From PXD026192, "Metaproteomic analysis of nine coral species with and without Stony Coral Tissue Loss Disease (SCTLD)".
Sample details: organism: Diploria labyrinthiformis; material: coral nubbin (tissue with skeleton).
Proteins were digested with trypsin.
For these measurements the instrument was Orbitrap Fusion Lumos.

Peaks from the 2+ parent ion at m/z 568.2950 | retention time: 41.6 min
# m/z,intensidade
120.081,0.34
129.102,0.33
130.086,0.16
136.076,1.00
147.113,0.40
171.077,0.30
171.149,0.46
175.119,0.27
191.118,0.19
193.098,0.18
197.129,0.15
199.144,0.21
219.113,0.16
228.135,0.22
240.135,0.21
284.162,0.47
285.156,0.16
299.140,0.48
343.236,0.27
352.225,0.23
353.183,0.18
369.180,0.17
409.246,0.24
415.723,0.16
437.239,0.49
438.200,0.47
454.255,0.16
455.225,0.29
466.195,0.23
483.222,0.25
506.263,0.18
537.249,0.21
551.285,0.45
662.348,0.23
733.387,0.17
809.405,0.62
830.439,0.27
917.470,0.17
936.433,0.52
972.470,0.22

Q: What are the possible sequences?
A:
1. AFSPATIN[Deamidated]TGR [90%]

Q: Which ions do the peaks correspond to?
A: 120.081 is imm. F; 830.439 is y(8); 175.119 is y(1); 662.348 is y(6); 191.118 is a(2); 733.387 is y(7); 917.470 is y(9); 415.723 is y(8)²⁺; 219.113 is b(2)

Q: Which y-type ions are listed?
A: y1, y6, y7, y8 and y9.

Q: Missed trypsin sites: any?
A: There are none.